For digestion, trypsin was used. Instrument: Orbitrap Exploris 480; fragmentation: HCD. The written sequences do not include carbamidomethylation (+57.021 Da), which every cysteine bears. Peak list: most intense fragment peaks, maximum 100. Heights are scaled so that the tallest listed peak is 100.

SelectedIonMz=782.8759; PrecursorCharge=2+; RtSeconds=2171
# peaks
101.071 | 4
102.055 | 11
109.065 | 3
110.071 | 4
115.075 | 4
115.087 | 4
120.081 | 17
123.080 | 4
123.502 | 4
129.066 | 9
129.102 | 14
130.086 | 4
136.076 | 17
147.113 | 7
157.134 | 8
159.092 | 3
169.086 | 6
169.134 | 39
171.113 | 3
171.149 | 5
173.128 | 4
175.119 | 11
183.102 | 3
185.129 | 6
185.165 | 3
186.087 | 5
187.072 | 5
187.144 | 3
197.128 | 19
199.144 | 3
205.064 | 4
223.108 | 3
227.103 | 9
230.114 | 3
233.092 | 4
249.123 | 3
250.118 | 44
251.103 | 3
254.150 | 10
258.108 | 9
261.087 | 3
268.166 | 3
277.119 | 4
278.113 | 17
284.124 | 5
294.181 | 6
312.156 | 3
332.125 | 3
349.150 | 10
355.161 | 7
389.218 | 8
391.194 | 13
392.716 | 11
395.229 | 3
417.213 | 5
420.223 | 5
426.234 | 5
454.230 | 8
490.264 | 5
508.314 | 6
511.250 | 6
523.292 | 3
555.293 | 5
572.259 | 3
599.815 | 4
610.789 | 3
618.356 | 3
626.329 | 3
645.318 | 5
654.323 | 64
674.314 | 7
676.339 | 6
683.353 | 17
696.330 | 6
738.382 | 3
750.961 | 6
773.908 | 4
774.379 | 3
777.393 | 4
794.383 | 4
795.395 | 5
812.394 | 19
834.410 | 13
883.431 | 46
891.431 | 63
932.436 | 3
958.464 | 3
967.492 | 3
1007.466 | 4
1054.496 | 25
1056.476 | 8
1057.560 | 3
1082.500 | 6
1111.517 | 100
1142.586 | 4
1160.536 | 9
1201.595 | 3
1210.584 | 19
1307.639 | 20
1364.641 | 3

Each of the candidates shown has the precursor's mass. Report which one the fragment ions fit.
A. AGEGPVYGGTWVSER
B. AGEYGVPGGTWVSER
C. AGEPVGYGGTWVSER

Answer C: AGEPVGYGGTWVSER. b and y ions matched: 14 for A, 12 for B and 18 for C.

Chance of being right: 0.99
Interpreted peaks: [(175.119, "y1"), (391.194, "y3"), (490.264, "y4"), (676.339, "y5"), (777.393, "y6"), (834.410, "y7"), (891.431, "y8"), (1054.496, "y9"), (1111.517, "y10"), (1210.584, "y11"), (1307.639, "y12"), (654.323, "y12(2+)"), (129.066, "b2"), (258.108, "b3"), (355.161, "b4"), (454.230, "b5"), (511.250, "b6"), (674.314, "b7"), (645.318, "y12-H2O(2+)"), (101.071, "a2"), (230.114, "a3"), (426.234, "a5"), (169.134, "int(PV-CO)"), (187.072, "int(GE)"), (197.128, "int(PV)"), (227.103, "int(EP)"), (254.150, "int(PVG)"), (278.113, "int(GYG)"), (284.124, "int(GEP)"), (417.213, "int(PVGY)"), (102.055, "immonium E"), (136.076, "immonium Y"), (159.092, "immonium W")]